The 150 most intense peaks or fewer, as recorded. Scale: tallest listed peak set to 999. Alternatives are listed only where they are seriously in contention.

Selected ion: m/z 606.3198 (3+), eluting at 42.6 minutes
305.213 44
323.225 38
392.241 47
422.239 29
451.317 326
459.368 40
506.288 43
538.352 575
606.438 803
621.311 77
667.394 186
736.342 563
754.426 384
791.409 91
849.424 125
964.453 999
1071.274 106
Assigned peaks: tag ion 305.213; b1 392.241; y1 451.317; b2 506.288; y2 538.352; b3 621.311; y3 667.394; b4 736.342; y4 754.426; b5 849.424; b6 964.453
Best hit: (tmtpro)-SNDDLDVSESK(tmtpro), probability 0.99
Theoretical neutral mass: 1815.9347 Da; Mass error: +1.6 ppm; Matched intensity: 75%; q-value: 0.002; Protein: NAD-dependent protein deacetylase sirtuin-1 (SIRT1, Q96EB6); Location: 562-572; Order not fixed by the main ion series: none

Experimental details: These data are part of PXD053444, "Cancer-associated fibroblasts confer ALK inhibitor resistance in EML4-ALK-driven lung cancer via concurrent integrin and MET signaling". Sample source (organism): Homo sapiens. The sample: run type: fraction series; extract: whole proteome (no phospho-enrichment); tmt channels: vehicle (DMSO) or ALK inhibitor (AL1), monoculture or coculture with fibroblasts, 4 replicates each; fraction: 04. Digestion: trypsin. The measurements were made on Q Exactive.